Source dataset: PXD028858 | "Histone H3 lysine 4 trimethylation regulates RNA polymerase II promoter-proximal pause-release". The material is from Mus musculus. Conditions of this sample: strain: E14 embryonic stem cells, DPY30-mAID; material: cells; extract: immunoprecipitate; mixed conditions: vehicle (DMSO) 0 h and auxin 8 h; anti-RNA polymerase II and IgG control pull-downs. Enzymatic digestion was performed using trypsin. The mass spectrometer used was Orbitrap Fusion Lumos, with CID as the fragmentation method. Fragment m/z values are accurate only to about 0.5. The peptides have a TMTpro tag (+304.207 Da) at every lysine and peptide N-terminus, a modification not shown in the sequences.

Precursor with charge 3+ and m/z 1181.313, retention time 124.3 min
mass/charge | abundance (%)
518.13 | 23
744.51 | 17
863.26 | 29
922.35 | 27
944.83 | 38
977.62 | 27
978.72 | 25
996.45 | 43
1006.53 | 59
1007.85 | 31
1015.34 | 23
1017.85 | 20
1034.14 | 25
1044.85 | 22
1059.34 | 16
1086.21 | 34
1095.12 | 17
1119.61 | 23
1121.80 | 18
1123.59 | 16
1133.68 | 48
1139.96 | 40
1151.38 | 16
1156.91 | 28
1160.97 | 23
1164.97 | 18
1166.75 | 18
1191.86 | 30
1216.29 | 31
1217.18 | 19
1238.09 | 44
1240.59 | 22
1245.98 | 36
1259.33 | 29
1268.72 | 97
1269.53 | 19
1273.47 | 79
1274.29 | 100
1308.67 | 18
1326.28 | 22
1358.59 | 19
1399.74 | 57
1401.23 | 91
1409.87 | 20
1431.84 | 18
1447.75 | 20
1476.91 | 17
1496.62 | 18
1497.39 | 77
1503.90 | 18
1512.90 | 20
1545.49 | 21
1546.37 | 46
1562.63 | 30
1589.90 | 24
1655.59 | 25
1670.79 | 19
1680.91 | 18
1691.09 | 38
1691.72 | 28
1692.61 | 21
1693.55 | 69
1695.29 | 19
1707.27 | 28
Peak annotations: no assignments
Possible identities: no peptide assigned